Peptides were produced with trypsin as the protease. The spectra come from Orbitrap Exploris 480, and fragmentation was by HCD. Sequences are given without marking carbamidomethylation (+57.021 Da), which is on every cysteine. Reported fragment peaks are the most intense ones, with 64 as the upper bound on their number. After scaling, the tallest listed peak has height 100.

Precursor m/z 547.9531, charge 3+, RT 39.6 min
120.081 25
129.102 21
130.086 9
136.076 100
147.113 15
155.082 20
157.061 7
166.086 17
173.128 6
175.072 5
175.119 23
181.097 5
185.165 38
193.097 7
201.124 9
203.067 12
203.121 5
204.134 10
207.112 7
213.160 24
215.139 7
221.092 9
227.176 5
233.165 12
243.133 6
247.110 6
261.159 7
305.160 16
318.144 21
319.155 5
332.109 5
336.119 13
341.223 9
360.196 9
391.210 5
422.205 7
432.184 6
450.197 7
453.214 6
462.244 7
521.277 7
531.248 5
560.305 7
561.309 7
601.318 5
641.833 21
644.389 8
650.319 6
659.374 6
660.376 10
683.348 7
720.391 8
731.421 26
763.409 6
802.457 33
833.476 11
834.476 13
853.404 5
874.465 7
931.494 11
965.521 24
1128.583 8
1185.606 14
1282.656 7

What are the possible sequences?
- IVM[Oxidation]PGYYASFRPPK, probability 99%

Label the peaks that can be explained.
120.081 = immonium F; 129.102 = y1-H2O; 130.086 = y1-NH3; 136.076 = immonium Y; 147.113 = y1; 155.082 = int. PG; 185.165 = a2; 193.097 = int. GY-CO; 213.160 = b2; 221.092 = int. GY; 247.110 = int. VM[Oxidation]; 318.144 = int. PGY; 360.196 = b3; 391.210 = int. SFR; 462.244 = int. ASFR; 641.833 = y11 2+; 644.389 = y5; 731.421 = y6; 802.457 = y7; 965.521 = y8; 1128.583 = y9; 1185.606 = y10; 1282.656 = y11

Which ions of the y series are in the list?
y1, y5, y6, y7, y8, y9, y10 and y11.

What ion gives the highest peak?
m/z 136.076, ion immonium Y, the immonium ion of tyrosine.

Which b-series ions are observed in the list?
b2 and b3.